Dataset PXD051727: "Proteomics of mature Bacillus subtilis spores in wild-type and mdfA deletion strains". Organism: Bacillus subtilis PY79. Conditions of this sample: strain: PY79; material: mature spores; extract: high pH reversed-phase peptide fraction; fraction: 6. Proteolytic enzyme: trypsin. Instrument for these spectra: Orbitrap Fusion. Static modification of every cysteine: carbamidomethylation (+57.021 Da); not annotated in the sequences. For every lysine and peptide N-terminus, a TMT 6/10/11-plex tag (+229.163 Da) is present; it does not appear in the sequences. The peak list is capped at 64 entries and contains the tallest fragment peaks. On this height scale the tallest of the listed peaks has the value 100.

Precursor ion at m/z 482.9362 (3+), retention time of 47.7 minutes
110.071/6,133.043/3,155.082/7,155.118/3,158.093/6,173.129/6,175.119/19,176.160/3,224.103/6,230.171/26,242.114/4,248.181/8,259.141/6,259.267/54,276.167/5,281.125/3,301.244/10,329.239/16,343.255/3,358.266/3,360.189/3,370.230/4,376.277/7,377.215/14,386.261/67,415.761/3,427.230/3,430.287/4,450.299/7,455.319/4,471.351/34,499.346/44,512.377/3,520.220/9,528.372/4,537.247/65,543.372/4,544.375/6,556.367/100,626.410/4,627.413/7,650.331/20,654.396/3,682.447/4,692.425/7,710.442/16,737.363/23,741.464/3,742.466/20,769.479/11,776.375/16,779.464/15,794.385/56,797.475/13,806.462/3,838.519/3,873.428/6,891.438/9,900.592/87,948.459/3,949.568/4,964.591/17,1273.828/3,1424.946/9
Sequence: VGIGPGSICTTR
Probability correct: 99%
Mods: only the fixed ones | Share of listed intensity explained: 69% | Bonds covered: 11 of 11 | Organism: Bacillus subtilis | Neutral mass: 1445.787 Da | Residues whose order the peaks leave open: none
Fragment annotation: b4 at 556.37, b2 at 386.26, y4 at 537.25, y7 at 794.39, b3 at 499.35, a3 at 471.35, cleaved tag at 230.17, y6 at 737.36, y5 at 650.33, y1 at 175.12, b1 at 329.24, b6 at 710.44, y7-18 at 776.38, b7-18 at 779.46, y3 at 377.22, b7 at 797.48, a7 at 769.48, a1 at 301.24, y8 at 891.44, y4-17 at 520.22, GP internal at 155.08, b6-18 at 692.43, y1-17 at 158.09, y8-18 at 873.43, y2-17 at 259.14, PGS-18 internal at 224.10, y2 at 276.17, a4 at 528.37, PGS internal at 242.11, a6 at 682.45, imm C(cam) at 133.04, y3-17 at 360.19, a2 at 358.27, y9 at 948.46